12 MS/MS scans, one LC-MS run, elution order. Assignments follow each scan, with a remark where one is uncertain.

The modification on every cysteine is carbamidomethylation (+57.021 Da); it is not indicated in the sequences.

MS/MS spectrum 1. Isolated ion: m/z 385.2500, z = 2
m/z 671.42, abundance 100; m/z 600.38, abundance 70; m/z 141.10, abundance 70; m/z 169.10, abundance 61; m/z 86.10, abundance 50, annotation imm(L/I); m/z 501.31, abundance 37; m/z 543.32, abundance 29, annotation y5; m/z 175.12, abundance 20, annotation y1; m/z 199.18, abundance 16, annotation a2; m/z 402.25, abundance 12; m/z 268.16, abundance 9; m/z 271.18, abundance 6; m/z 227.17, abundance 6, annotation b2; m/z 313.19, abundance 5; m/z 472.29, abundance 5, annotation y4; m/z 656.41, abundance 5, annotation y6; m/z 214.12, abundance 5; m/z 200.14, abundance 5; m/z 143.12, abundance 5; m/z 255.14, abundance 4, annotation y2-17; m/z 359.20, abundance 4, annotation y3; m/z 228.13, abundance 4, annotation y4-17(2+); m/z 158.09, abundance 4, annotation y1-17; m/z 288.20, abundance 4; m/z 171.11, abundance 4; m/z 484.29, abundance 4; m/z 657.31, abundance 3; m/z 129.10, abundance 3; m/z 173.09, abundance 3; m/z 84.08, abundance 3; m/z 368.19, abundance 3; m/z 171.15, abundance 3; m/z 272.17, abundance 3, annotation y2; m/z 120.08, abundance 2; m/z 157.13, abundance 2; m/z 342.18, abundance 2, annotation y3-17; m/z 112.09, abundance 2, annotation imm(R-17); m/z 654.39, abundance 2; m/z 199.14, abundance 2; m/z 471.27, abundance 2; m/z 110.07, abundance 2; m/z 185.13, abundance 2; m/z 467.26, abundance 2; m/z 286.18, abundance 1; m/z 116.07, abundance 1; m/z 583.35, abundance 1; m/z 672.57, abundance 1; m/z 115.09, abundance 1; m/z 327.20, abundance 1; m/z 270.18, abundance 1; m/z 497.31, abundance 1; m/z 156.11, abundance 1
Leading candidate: LLAISPR
Confidence: almost certain
Other contenders: -
Mass error: -0.4 ppm
Backbone bonds with an ion: 6 of 6

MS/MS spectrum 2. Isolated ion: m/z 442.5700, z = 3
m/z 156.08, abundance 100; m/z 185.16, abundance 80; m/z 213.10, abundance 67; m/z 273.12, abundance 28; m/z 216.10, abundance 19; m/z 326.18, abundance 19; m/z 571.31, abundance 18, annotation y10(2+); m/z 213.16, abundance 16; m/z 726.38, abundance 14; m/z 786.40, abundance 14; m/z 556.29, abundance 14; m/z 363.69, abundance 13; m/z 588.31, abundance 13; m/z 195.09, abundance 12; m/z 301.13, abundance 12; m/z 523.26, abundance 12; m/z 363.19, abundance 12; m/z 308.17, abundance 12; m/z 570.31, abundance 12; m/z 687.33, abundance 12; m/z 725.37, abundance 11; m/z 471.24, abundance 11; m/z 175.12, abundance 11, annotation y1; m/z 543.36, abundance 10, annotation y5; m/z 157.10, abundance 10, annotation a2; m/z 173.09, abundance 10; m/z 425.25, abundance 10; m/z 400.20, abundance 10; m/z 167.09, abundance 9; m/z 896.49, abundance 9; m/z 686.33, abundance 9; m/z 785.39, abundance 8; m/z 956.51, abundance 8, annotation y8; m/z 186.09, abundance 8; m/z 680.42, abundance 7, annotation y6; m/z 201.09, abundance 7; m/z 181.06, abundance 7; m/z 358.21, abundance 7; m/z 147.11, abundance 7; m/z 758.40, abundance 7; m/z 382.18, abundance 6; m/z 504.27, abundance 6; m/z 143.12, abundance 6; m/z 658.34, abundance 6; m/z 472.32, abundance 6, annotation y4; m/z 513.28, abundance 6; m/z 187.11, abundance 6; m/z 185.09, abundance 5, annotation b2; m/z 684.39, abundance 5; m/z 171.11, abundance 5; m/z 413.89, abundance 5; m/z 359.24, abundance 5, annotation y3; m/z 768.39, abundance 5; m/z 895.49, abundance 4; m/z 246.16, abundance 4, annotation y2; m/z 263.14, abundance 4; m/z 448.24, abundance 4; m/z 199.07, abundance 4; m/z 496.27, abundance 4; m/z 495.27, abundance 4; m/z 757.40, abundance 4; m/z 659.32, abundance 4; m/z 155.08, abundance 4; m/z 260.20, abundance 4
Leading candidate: SPGQFEHALLAR
Confidence: highly likely
Other contenders: -
Mass error: -0.5 ppm
Backbone bonds with an ion: 8 of 11

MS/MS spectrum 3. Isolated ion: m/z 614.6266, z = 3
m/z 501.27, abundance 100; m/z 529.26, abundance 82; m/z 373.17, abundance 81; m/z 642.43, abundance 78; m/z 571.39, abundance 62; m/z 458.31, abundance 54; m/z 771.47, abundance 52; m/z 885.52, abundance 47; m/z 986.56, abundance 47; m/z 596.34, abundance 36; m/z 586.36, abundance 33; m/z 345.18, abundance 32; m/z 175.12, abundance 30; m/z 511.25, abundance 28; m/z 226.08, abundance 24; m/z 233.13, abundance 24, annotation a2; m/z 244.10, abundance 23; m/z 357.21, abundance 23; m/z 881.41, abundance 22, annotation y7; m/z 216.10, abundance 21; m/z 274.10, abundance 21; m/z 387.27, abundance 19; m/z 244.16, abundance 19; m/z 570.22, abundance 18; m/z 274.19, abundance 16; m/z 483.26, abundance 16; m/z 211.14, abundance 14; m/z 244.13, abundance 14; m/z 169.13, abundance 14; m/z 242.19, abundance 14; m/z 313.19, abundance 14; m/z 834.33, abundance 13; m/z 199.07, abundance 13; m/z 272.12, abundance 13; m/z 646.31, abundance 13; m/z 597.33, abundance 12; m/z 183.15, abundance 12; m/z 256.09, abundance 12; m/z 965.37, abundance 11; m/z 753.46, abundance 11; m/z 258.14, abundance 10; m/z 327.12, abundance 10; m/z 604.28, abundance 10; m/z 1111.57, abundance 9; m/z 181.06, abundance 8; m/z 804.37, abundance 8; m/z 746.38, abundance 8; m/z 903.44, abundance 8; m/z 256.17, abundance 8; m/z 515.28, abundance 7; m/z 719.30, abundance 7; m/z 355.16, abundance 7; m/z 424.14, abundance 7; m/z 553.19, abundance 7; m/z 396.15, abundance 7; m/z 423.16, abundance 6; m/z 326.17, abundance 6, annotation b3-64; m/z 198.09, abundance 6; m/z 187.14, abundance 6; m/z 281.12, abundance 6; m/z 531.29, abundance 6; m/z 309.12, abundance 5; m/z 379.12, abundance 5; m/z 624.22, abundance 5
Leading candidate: M[Oxidation]IETIDGGKPETEFMK
Confidence: about even
Other contenders: -
Likely co-fragmented peptide: ENTNEALALVR, 2+, precursor 615.33. Ions: y1 175.12, y2 274.19, y3 387.27, y4 458.31, y5 571.39, y6 642.43, y7 771.47, y8 885.52, y9 986.56

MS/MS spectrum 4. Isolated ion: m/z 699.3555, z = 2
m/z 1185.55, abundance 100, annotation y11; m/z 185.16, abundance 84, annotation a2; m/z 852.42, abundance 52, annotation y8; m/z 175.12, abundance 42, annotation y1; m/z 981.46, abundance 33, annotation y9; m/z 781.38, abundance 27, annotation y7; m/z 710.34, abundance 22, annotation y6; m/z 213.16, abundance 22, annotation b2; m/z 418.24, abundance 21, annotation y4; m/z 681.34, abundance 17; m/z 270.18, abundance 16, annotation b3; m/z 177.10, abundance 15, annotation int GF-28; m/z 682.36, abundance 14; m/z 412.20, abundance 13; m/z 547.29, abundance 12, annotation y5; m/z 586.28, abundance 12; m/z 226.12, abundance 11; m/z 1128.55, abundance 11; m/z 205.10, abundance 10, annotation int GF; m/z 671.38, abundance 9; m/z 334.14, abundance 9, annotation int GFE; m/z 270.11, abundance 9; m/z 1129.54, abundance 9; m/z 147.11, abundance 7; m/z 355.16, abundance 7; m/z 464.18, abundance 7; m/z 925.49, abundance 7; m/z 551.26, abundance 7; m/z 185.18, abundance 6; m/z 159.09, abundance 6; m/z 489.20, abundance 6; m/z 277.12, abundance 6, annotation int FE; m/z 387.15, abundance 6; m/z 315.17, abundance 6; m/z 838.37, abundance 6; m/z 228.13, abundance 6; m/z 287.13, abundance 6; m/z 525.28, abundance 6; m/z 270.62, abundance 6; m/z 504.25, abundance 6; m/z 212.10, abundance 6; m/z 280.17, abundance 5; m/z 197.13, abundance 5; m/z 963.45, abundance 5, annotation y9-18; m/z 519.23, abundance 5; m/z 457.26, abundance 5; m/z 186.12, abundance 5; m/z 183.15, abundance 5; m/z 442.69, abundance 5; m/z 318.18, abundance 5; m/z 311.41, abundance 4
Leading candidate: VIGFEAAYEGSVR
Confidence: almost certain
Other contenders: -
Mass error: -1.6 ppm
Backbone bonds with an ion: 9 of 12

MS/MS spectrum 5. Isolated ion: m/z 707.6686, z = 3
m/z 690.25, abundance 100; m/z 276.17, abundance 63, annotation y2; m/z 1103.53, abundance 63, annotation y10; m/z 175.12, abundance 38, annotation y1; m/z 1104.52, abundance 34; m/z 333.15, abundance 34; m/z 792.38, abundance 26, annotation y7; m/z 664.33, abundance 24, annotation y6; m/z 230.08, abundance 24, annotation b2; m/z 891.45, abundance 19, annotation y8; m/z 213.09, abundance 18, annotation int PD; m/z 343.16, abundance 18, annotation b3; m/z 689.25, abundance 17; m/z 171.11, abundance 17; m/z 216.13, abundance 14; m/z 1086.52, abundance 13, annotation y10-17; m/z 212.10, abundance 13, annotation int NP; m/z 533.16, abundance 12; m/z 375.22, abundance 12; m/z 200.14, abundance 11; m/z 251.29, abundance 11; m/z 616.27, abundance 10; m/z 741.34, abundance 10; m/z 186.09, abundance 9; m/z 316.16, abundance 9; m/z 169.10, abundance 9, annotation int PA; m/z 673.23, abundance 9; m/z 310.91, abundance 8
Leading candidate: NDINPAFVM[Oxidation]PDVQSSVDTR
Confidence: highly likely
Other contenders: -
Mass error: -0.2 ppm
Backbone bonds with an ion: 8 of 18

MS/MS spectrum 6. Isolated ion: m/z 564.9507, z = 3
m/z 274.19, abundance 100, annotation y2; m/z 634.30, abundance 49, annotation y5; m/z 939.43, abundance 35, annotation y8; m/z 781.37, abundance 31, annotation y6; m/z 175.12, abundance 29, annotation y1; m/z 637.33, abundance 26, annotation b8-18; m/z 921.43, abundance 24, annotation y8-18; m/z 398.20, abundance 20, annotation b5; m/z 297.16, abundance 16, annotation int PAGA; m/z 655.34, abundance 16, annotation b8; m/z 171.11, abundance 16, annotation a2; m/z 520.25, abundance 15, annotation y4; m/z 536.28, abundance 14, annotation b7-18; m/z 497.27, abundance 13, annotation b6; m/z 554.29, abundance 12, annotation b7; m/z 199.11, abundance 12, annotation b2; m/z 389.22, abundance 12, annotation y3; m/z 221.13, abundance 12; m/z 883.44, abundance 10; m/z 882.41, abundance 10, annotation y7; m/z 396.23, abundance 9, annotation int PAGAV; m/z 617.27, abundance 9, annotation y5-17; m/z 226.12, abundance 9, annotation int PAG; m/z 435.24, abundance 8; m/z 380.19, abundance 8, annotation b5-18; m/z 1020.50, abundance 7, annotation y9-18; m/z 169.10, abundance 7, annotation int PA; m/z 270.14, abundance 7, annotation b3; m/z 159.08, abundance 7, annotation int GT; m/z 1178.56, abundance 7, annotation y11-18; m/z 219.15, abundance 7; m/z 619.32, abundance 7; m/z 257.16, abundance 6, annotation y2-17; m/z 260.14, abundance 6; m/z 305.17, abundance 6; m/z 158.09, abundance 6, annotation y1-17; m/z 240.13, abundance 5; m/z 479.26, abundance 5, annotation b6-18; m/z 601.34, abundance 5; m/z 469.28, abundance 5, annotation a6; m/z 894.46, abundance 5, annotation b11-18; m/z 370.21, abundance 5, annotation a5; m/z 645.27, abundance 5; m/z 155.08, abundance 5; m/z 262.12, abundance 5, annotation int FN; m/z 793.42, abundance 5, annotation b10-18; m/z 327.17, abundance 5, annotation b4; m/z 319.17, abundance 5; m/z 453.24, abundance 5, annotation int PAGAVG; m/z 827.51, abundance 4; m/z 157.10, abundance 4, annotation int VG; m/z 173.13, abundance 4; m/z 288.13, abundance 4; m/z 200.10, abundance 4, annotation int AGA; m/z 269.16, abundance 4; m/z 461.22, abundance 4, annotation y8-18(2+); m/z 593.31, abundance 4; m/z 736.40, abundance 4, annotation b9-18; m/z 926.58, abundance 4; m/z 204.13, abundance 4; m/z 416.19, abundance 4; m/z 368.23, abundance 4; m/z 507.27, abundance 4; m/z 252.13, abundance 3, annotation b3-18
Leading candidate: TPAGAVGTVGTFNMDVR
Confidence: almost certain
Other contenders: -
Mass error: +0.1 ppm
Backbone bonds with an ion: 15 of 16

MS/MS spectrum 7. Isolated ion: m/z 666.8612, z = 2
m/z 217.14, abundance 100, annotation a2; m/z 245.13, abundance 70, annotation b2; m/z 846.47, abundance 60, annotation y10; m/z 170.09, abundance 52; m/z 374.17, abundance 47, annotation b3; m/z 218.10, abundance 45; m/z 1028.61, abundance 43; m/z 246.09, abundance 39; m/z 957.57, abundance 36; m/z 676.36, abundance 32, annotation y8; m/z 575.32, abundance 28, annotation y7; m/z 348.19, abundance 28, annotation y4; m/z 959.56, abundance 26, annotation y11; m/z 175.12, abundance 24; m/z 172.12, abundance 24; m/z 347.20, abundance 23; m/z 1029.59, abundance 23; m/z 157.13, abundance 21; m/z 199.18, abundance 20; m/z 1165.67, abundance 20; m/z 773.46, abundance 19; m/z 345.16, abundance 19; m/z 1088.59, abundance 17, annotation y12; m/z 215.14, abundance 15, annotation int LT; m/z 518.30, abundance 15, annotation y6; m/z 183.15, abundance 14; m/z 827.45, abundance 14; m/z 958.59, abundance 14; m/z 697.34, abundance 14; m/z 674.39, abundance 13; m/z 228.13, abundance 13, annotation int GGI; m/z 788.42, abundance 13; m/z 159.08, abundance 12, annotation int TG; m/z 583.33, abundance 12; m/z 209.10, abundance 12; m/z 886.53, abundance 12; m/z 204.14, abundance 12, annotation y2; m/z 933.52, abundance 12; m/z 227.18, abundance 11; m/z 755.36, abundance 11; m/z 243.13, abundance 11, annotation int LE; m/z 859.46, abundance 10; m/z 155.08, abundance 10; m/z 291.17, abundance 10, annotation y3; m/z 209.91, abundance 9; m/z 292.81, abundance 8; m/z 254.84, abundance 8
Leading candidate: MLEIGLTGGIGSGK
Confidence: almost certain
Other contenders: -
Mass error: -3.0 ppm
Backbone bonds with an ion: 9 of 13
Likely co-fragmented peptide: NMVTGASTAHAAIVLVDATR, 3+, precursor 666.69. Ions: y1 175.12, b2 246.09, y3 347.20, y6 674.39, y7 773.46, y8 886.53, y9 957.57, y10 1028.61, y11 1165.67

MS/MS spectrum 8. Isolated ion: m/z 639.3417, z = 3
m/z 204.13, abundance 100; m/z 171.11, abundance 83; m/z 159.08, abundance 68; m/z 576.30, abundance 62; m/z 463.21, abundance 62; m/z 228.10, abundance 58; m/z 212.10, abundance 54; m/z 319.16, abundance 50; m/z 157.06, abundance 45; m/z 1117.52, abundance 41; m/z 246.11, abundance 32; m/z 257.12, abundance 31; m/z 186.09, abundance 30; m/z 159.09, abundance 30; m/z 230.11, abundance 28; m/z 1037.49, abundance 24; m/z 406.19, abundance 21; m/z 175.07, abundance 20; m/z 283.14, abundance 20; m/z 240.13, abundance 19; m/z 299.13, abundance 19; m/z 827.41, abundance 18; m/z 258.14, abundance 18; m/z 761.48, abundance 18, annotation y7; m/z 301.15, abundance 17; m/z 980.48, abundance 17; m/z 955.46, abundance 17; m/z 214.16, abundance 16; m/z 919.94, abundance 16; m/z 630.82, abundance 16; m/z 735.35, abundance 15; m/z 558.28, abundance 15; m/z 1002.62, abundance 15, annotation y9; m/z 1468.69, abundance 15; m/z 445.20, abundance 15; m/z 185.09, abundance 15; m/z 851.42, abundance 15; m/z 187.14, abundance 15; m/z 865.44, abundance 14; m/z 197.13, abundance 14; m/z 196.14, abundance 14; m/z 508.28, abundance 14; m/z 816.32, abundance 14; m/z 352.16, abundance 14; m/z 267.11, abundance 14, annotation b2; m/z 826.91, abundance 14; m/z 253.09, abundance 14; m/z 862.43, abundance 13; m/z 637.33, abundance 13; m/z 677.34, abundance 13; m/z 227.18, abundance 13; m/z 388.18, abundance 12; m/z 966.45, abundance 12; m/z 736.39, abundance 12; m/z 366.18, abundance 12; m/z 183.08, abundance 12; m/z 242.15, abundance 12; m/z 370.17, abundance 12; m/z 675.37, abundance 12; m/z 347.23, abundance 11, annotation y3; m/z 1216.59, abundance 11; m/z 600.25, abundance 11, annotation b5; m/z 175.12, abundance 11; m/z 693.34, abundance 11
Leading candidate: EHFDANTVQLSTLLSIK
Confidence: highly likely
Other contenders: -
Mass error: -0.9 ppm
Backbone bonds with an ion: 5 of 16

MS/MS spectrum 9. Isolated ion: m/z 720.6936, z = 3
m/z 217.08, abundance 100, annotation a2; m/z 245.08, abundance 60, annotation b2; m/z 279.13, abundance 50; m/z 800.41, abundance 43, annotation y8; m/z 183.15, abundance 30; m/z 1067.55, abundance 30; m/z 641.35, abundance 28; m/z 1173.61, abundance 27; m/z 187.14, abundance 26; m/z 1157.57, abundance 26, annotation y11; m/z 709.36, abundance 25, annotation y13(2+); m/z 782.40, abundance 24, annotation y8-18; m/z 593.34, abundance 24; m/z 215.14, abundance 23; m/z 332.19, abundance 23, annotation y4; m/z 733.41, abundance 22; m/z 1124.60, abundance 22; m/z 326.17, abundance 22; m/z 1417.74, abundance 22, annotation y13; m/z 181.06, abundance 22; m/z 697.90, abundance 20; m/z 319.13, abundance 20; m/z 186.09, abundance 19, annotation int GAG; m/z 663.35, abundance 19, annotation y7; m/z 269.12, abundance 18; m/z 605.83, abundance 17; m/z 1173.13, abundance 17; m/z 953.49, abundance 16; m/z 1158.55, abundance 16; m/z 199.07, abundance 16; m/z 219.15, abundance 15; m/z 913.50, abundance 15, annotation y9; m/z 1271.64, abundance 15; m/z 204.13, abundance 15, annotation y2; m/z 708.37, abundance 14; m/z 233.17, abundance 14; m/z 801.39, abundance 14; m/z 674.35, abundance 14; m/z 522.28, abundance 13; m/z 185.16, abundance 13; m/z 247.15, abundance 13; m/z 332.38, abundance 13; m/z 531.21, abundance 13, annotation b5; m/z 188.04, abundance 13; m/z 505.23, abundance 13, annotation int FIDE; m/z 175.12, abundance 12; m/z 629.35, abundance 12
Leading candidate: DEGQTIVFIDEIHTMVGAGK
Confidence: highly likely
Other contenders: -
Mass error: +1.0 ppm
Backbone bonds with an ion: 9 of 19

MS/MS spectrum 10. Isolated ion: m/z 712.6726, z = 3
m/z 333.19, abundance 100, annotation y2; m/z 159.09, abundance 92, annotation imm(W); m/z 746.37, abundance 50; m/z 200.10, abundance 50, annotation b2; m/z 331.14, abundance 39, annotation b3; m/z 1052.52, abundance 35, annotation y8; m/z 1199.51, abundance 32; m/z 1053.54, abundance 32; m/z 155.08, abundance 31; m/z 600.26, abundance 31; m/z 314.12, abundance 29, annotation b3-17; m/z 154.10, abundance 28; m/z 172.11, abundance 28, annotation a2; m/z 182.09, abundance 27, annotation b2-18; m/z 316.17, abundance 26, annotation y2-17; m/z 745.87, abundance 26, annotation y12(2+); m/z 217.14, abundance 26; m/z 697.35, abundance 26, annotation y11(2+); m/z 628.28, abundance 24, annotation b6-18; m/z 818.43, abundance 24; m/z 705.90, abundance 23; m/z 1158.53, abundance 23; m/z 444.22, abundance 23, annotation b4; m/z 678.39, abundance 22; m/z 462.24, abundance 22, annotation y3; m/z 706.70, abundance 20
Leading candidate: QAMLSDPFGHGLCFIEWK
Confidence: highly likely
Other contenders: -
Mass error: -0.4 ppm
Backbone bonds with an ion: 8 of 17

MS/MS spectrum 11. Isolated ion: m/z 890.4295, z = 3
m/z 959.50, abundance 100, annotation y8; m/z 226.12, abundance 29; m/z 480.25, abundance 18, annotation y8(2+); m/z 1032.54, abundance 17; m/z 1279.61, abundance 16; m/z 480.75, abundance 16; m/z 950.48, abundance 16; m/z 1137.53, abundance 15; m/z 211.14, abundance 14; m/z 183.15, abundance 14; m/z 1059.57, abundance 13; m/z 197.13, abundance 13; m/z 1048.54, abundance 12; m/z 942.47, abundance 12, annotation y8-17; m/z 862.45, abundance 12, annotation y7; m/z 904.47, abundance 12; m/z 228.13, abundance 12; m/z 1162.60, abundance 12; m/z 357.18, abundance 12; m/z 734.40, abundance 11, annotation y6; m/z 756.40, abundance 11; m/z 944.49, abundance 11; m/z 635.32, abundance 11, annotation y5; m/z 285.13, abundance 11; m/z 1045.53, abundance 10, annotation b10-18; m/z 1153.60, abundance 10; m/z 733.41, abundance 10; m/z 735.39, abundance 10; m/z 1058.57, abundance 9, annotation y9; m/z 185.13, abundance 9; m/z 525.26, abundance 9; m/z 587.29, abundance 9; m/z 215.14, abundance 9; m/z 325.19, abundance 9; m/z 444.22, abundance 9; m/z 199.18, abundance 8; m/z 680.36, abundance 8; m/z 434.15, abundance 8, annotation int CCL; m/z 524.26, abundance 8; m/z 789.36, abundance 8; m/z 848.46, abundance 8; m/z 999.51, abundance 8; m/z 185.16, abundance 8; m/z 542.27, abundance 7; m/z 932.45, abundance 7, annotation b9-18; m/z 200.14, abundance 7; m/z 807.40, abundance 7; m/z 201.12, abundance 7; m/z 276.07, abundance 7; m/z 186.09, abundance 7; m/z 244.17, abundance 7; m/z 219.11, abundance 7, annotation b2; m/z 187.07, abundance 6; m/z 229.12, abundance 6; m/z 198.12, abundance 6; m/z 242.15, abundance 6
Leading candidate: FAFGDTPTLIDCCLVPQVFNAQR
Confidence: highly likely
Other contenders: -
Mass error: -4.2 ppm
Backbone bonds with an ion: 6 of 22

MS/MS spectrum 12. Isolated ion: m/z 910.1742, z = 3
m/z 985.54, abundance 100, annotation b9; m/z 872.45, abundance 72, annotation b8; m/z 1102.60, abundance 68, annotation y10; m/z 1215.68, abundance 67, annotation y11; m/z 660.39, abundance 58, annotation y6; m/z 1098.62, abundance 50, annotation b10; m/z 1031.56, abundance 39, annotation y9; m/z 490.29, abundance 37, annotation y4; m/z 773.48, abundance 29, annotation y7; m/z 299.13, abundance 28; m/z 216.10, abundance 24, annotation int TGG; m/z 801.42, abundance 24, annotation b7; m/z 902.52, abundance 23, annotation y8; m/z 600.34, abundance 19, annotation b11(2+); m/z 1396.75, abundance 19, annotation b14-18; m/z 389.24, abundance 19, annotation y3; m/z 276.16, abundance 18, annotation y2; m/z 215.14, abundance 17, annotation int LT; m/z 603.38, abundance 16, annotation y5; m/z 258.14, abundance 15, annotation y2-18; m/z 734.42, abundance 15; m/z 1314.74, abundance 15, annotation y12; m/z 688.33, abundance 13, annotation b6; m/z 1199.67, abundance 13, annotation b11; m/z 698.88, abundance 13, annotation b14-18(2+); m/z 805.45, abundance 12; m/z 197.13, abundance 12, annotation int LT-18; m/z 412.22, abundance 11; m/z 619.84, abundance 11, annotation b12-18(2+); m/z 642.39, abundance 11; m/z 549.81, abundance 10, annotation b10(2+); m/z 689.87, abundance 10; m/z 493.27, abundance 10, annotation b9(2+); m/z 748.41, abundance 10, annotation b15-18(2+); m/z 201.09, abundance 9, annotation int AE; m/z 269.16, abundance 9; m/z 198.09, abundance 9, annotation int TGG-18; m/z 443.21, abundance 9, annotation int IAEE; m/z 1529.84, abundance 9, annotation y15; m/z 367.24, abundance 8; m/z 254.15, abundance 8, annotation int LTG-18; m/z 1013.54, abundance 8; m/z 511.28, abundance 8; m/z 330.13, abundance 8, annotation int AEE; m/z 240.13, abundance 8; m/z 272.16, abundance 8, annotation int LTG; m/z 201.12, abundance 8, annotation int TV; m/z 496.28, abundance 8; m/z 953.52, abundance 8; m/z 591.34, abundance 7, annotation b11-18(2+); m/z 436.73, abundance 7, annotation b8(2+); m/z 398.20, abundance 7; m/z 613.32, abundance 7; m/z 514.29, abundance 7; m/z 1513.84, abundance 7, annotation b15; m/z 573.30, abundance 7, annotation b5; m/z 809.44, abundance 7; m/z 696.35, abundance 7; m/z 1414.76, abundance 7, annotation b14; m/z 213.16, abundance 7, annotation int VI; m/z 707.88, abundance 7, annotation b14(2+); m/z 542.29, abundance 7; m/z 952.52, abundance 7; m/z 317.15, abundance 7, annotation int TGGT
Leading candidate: KAMLEDIAILTGGTVIAEEIGLTLEK
Confidence: almost certain
Other contenders: -
Mass error: +1.0 ppm
Backbone bonds with an ion: 18 of 25

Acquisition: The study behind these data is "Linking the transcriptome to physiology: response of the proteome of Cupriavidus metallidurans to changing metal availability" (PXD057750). The sample analysed here came from Cupriavidus metallidurans CH34. Conditions of this sample: medium: Tris-buffered mineral salt medium with sodium gluconate. Digestion protease: trypsin. The measurements used Orbitrap Exploris 480 as the mass spectrometer and HCD for fragmentation.